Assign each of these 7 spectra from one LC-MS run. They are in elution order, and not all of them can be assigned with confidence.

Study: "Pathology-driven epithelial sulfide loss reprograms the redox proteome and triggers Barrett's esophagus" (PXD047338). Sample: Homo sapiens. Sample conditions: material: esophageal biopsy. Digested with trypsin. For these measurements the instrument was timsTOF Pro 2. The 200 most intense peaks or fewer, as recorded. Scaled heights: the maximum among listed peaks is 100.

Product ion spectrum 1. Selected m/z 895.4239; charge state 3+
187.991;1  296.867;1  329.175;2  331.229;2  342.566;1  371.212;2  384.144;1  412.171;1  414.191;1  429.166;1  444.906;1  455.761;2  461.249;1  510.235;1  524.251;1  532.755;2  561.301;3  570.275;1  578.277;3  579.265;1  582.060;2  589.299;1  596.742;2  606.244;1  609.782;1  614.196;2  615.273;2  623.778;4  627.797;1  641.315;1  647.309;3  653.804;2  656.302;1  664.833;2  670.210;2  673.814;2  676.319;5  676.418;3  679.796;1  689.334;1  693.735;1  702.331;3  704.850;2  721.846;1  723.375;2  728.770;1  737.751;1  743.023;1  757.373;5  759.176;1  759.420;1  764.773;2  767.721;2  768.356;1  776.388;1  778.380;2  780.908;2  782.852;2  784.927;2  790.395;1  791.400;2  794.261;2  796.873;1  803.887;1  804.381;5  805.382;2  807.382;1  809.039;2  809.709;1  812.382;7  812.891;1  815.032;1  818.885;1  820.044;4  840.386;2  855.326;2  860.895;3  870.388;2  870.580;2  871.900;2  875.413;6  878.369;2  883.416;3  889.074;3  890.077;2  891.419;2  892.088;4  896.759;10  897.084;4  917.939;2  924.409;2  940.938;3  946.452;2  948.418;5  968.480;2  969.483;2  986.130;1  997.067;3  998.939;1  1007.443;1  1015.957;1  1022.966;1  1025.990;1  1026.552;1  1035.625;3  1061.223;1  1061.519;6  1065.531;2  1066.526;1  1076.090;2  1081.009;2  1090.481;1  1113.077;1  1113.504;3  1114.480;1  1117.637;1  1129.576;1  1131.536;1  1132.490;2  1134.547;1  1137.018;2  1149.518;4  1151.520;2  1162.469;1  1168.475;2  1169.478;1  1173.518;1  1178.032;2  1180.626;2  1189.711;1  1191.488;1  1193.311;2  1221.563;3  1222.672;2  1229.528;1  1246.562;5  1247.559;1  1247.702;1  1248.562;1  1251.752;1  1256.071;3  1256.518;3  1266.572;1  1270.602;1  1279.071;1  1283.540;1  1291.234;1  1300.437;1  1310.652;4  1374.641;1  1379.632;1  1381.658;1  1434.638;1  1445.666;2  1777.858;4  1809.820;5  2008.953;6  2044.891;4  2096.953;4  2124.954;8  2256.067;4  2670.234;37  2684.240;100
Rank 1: LDQGNLHTSVSSAQGQDAAQS[Formyl]EEKR
Confidence: 0.55
Competing matches: LDQGNLHTSVSSAQGQDAAQSEEK[Formyl]R 0.30
Too few site-determining ions to place the modification firmly.
Measured neutral mass: 2683.250 Da
Matched peaks, assuming the first: 329.18 -> a3 | 414.19 -> b4 | 510.24 -> b5-18 | 561.30 -> y4 | 615.27 -> y11-17(2+) | 623.78 -> y11(2+) | 641.32 -> b6 | 647.31 -> b13-17(2+) | 676.32 -> y5 | 778.38 -> b7 | 803.89 -> b16-17(2+) | 804.38 -> y6 | 805.38 -> y6 13C | 812.38 -> b16(2+) | 812.89 -> b16(2+) 13C | 860.90 -> b17-18(2+) | 875.41 -> y7 | 940.94 -> b19(2+) | 946.45 -> y8 | 1065.53 -> b10 | 1066.53 -> b10 13C | 1134.55 -> b11-18 | 1221.56 -> b12-18 | 1229.53 -> y11-17 | 1246.56 -> y11 | 1247.56 -> y11 13C | 1248.56 -> y11 13C2 | 1310.65 -> b13 | 1374.64 -> y12 | 1445.67 -> y13 | 1809.82 -> b18 | 2008.95 -> b20 | 2684.24 -> prec

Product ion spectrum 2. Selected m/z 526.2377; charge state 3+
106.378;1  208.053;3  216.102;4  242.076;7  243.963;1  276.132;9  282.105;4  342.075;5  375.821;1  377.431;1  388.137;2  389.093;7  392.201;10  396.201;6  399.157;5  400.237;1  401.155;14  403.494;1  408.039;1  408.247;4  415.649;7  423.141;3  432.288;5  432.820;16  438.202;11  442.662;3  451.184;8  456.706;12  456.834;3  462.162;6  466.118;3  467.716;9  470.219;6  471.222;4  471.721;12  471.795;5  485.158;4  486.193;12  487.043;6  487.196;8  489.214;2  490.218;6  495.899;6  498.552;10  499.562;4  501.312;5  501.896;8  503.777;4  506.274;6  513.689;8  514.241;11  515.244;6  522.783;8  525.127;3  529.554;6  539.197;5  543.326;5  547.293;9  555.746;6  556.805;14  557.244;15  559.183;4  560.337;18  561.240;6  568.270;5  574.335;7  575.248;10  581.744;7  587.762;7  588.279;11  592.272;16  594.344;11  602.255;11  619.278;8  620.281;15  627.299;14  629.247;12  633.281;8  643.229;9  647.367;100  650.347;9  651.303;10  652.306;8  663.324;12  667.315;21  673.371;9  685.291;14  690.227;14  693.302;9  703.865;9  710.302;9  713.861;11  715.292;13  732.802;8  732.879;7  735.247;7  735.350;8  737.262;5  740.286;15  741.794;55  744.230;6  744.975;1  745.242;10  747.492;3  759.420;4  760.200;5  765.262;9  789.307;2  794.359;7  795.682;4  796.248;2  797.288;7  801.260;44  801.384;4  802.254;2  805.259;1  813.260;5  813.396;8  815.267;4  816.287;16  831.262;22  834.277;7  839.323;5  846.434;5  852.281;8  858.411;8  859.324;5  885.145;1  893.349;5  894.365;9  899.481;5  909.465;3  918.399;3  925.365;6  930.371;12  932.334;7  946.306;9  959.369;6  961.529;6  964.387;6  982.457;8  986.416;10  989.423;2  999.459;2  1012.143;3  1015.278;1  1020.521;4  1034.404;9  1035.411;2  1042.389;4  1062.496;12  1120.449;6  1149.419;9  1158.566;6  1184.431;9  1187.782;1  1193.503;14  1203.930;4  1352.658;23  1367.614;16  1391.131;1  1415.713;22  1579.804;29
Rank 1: FQEEADSVSQTLAK + an aluminium ion in place of three protons (+23.958 Da) (site open)
Confidence: 0.40
Measured neutral mass: 1575.691 Da
Matched peaks: 276.13 -> b2 | 560.34 -> y5 | 647.37 -> y6 | 651.30 -> y12(2+) | 744.23 -> b6 | 813.26 -> b7-18 | 831.26 -> b7

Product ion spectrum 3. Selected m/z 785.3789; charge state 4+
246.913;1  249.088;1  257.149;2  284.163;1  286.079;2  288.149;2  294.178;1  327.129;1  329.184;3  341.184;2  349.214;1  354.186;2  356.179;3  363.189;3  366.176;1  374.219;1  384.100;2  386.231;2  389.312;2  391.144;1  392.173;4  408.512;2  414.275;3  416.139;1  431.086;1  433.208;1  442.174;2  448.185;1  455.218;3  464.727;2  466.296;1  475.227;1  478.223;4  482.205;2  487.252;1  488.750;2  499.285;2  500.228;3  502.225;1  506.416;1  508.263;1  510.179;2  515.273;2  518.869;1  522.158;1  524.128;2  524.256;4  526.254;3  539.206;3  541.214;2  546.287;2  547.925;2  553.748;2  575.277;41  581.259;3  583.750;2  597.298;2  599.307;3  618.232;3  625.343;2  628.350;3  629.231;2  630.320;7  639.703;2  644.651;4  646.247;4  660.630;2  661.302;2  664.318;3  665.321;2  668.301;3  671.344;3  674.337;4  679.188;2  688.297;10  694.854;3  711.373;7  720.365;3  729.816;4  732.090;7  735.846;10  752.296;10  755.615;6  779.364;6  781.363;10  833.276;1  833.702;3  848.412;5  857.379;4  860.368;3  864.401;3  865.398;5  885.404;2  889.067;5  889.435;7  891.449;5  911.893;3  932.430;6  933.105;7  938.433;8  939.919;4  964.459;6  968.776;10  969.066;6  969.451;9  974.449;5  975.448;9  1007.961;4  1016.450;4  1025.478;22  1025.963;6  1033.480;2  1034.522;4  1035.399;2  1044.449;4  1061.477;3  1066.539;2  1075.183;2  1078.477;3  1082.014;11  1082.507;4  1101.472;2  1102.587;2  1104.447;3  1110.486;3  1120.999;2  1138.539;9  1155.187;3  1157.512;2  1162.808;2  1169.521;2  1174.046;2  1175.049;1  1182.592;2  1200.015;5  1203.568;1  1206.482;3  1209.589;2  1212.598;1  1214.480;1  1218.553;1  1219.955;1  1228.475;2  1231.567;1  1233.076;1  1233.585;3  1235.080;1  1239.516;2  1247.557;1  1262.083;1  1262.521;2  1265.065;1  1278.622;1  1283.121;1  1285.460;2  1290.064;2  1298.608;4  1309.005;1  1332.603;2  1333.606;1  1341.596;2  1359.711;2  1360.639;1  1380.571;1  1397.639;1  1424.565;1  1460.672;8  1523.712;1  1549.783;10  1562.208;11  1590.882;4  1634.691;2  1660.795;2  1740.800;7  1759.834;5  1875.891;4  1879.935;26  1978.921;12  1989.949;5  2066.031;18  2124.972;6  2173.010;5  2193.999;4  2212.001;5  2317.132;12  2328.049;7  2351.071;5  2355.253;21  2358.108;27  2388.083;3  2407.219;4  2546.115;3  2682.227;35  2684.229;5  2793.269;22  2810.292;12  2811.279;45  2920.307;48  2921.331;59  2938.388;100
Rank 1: SLQQSW[Trp->Kynurenin]ELLATHENHLNQDDTVPESSR
Confidence: 0.40
Measured neutral mass: 3137.486 Da
Matched peaks: 288.15 -> y5(2+) | 329.18 -> b3 | 433.21 -> internal W[Trp->Kynurenin]EL | 478.22 -> y4 | 526.25 -> b5-18 | 575.28 -> y5 | 674.34 -> y6 | 1016.45 -> y18-18(2+) | 1025.48 -> y18(2+) | 1082.01 -> y19(2+) | 1082.51 -> y19(2+) 13C | 1138.54 -> y20(2+) | 1174.05 -> b20-17(2+) | 1233.08 -> b21(2+) | 1247.56 -> y11 | 1332.60 -> y23-18(2+) | 1360.64 -> y12 | 1460.67 -> y25-18(2+) | 1740.80 -> y15 | 1978.92 -> y17 | 2388.08 -> y21-17 | 2682.23 -> y23 | 2793.27 -> y24-17 | 2810.29 -> y24 | 2920.31 -> y25-18 | 2921.33 -> y25-18 13C | 2938.39 -> y25

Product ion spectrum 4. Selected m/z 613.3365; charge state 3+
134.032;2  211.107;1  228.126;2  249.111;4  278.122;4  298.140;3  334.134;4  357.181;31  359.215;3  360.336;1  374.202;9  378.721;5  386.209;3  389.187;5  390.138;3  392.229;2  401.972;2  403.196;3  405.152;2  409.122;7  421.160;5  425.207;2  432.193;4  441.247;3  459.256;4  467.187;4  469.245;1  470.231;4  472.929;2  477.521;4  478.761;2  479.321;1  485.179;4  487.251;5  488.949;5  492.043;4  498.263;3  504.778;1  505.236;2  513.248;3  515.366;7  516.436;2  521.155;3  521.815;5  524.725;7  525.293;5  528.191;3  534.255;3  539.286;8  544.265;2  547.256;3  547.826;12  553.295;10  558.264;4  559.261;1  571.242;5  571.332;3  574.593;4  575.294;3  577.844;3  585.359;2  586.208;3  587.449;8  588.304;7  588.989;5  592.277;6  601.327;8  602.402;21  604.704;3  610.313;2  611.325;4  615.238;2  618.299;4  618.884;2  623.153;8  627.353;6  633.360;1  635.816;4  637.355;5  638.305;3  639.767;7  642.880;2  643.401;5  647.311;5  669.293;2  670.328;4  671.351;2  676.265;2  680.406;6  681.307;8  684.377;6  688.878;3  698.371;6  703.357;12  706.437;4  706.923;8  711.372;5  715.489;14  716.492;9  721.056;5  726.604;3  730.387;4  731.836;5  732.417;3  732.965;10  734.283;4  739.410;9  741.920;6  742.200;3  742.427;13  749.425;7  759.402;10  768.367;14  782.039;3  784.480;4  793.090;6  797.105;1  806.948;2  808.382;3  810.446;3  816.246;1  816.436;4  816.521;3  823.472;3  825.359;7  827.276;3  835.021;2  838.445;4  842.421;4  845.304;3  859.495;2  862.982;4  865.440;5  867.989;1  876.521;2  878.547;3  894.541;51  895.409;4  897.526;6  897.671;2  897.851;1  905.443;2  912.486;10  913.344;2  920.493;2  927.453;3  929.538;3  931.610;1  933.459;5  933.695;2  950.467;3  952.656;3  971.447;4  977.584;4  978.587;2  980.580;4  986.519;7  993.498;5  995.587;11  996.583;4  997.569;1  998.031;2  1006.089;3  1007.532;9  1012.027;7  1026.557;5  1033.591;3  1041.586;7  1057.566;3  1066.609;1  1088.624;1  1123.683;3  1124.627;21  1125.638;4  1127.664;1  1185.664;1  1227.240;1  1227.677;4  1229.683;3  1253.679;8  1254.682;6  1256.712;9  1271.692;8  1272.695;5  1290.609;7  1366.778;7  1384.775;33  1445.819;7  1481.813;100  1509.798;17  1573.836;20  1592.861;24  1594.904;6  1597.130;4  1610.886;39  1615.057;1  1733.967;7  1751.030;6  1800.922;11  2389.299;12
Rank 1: unassigned
Measured neutral mass: 1836.988 Da

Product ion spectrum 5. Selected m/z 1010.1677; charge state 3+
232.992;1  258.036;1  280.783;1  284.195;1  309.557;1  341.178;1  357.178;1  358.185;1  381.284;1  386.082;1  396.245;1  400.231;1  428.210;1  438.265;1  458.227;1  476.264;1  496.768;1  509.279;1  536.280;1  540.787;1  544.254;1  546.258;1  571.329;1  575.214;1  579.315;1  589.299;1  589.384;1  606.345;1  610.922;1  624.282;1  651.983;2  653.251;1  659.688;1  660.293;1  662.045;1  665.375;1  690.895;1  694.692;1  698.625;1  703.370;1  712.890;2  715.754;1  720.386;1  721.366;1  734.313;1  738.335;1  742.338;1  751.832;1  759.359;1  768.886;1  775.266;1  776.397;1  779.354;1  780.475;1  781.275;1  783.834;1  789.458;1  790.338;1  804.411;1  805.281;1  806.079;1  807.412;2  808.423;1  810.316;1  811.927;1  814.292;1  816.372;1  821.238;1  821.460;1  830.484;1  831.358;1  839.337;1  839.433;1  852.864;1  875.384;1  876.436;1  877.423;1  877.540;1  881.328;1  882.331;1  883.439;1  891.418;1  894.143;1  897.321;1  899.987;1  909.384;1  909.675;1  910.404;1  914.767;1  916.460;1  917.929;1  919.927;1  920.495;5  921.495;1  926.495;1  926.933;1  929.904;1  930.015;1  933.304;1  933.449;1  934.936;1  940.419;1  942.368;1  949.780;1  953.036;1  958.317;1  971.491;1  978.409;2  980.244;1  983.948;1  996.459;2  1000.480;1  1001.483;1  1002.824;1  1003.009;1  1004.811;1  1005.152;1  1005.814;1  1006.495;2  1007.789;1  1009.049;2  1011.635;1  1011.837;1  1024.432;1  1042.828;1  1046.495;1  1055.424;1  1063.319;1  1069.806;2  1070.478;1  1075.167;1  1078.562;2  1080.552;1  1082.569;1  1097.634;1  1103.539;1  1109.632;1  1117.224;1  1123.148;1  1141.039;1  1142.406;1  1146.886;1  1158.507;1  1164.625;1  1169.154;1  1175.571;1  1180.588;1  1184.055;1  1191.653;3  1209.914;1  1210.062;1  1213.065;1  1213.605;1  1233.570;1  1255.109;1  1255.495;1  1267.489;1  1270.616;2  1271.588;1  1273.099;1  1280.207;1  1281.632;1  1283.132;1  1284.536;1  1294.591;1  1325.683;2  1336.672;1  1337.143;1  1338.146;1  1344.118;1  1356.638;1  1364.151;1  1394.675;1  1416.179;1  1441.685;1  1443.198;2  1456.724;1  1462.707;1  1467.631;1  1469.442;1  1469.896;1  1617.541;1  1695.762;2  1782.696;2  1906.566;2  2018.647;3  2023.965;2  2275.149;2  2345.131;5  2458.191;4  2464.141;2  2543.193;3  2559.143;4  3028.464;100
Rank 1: VADALTNAVAHVDDM[Oxidation]P[Oxidation]NALSALSDLHAHK
Confidence: 0.30
Competing matches: VADALTNAVAH[Oxidation]VDDM[Oxidation]PNALSALSDLHAHK 0.05
Too few site-determining ions to place the modification firmly.
Measured neutral mass: 3027.481 Da
Matched peaks, assuming the first: 357.18 -> b4 | 720.39 -> y6 | 807.41 -> y7 | 875.38 -> b17-17(2+) | 876.44 -> y16(2+) | 910.40 -> b18-18(2+) | 920.50 -> y8 | 921.50 -> y8 13C | 926.50 -> b10 | 1046.50 -> b21-17(2+) | 1078.56 -> y10 | 1191.65 -> y11 | 1271.59 -> y24-17(2+) | 1336.67 -> y25(2+) | 1364.15 -> b27-18(2+) | 1441.69 -> b28(2+) | 2458.19 -> y23

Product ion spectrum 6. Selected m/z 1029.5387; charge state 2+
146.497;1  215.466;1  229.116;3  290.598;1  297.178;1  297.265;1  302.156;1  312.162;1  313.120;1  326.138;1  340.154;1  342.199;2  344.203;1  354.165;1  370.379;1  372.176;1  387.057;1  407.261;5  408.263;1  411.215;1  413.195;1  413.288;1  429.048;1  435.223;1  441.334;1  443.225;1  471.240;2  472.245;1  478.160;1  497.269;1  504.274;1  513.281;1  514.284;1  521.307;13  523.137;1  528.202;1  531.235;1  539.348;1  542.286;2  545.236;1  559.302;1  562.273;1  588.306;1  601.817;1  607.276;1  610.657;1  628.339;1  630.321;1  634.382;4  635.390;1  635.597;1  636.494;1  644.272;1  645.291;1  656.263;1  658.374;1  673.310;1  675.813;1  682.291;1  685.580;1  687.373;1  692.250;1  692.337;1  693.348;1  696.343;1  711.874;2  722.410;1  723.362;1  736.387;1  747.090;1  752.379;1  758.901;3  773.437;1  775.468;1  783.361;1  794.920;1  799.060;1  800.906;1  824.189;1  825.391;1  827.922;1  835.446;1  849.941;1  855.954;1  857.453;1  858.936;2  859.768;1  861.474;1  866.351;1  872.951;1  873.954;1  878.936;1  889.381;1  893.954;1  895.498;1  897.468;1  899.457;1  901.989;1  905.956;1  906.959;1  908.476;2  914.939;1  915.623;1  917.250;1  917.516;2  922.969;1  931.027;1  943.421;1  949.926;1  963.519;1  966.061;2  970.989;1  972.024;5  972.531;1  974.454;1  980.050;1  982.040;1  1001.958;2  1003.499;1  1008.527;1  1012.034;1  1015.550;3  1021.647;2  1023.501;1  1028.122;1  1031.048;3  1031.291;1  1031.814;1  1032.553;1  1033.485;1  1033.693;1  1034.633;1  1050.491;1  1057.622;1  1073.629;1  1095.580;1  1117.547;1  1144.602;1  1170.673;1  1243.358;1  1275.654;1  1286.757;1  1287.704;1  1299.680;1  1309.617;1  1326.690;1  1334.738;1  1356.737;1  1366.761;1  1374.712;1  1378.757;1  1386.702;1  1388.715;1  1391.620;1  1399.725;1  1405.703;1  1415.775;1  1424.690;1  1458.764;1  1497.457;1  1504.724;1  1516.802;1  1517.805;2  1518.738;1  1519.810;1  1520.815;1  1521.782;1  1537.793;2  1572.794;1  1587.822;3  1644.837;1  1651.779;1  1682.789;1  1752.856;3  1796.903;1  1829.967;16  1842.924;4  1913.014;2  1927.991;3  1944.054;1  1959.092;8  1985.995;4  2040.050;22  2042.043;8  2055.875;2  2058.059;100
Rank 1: VELEAKVD[Dehydrated]SLNDEINFLK
Confidence: 0.10
Competing matches: VELEAKVDSLND[Dehydrated]EINFLK 0.10; VELEAKVDS[Dehydrated]LNDEINFLK 0.10; VELEAKVDSLNDE[Dehydrated]INFLK 0.05
Too few site-determining ions to place the modification firmly.
Measured neutral mass: 2057.063 Da
Matched peaks, assuming the first: 229.12 -> b2 | 342.20 -> b3 | 354.17 -> internal ELE-18 | 372.18 -> internal ELE | 407.26 -> y3 | 408.26 -> y3 13C | 471.24 -> b4 | 472.25 -> b4 13C | 504.27 -> y4-17 | 514.28 -> a5 | 521.31 -> y4 | 542.29 -> b5 | 588.31 -> y10-17(2+) | 634.38 -> y5 | 635.39 -> y5 13C | 758.90 -> y13(2+) | 849.94 -> y15-18(2+) | 858.94 -> y15(2+) | 970.99 -> y17-18(2+) | 1388.72 -> y12 | 1424.69 -> b13 | 1516.80 -> y13 | 1517.81 -> y13 13C | 1537.79 -> b14 | 1587.82 -> y14 | 1651.78 -> b15 | 1829.97 -> y16 | 2058.06 -> prec

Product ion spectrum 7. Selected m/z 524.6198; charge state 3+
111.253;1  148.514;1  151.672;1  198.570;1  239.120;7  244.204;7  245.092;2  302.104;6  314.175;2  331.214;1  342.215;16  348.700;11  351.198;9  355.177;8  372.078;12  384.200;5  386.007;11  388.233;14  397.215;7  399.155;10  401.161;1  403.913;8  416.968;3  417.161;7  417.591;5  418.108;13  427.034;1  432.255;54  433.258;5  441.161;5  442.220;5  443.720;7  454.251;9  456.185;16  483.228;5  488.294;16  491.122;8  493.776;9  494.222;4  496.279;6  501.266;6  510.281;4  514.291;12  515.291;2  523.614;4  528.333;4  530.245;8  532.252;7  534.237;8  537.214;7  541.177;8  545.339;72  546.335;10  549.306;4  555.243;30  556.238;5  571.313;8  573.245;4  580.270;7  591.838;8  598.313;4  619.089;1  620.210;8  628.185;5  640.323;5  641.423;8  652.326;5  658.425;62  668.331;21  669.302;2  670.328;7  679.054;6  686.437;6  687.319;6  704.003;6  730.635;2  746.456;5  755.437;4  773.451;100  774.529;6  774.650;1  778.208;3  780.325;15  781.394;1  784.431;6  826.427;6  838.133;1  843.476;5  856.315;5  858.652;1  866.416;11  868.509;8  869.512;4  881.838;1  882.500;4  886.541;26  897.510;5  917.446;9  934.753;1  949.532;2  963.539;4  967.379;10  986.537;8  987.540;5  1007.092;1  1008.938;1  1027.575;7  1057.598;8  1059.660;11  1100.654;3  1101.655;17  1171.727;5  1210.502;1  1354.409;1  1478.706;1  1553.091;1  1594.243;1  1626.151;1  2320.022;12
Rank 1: GVDEATIIDILTK[Formyl]R
Confidence: 0.90
Calculated monoisotopic mass: 1570.8566 Da; Error: -12.1 ppm; Share of listed intensity explained: 40%; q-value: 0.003; Measured neutral mass: 1570.838 Da; Stretches of unproven order: G1-E4, K13-R14
Matched peaks: 331.21 -> y2 | 401.16 -> b4 | 417.16 -> internal DEAT | 432.26 -> y3 | 433.26 -> y3 13C | 545.34 -> y4 | 555.24 -> b6-18 | 573.25 -> b6 | 658.43 -> y5 | 668.33 -> b7-18 | 755.44 -> y6-18 | 773.45 -> y6 | 781.39 -> b8-18 | 868.51 -> y7-18 | 869.51 -> y7-18 13C | 886.54 -> y7 | 1100.65 -> y9 | 1171.73 -> y10